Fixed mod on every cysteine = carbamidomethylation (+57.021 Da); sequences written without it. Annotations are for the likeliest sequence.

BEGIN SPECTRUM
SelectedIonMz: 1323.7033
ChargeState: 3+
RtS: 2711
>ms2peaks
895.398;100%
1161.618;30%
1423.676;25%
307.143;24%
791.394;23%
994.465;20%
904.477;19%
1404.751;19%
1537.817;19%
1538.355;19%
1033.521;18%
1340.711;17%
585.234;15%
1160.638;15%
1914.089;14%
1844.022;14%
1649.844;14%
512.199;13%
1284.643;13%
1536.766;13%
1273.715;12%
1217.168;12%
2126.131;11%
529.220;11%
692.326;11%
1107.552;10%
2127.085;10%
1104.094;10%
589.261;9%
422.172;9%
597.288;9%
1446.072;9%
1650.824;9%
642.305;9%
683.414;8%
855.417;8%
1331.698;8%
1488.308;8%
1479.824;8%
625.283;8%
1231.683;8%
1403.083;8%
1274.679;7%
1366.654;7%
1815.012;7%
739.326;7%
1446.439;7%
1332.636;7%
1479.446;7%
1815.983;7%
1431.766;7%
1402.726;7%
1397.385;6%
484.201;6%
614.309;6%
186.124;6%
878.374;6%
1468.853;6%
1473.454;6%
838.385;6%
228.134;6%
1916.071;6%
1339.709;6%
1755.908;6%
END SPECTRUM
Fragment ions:
* 307.143 = y2+
* 422.172 = y3+
* 585.234 = y4+
* 895.398 = y7+
* 994.465 = y8+
* 1107.552 = y9+
* 1366.654 = y11+
* 1423.676 = y12+
* 1536.766 = y13+
* 1649.844 = y14+
* 1404.751 = y24++
* 1274.679 = y33+++
* 692.326 = b6+
* 791.394 = b7+
* 904.477 = b8+
* 1033.521 = b9+
* 1161.618 = b10+
* 1844.022 = b16+
* 1104.094 = b19++
* 1160.638 = b20++
* 1217.168 = b21++
* 1273.715 = b22++
* 1431.766 = b25++
* 1488.308 = b26++
* 878.374 = y7-NH3+
* 1479.824 = b26-NH3++
* 589.261 = internal PNVYD
* 683.414 = internal PPIYVL
First choice: FKESAEVIEKPPIYVLPEHILLGCVIVPNVYDCK (prob. 99%)
Modifications: only the fixed ones
Formula: C184H290N42O51S2
Calculated mass: 3968.0832 Da
Precursor error: +1.2 ppm
Share of listed intensity explained: 60%
Backbone bonds with an ion: 18 of 33
From protein: WAP domain-containing protein (M3Z1Q0)
Measured neutral mass: 3968.088 Da

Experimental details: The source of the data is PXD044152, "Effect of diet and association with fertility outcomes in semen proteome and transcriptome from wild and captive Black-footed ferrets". The origin of the sample is Mustela nigripes. Sample details: material: semen (pooled by diet group); method: C18 nanoLC 60 min, Orbitrap Exploris 480, data-dependent acquisition. Protease used: trypsin.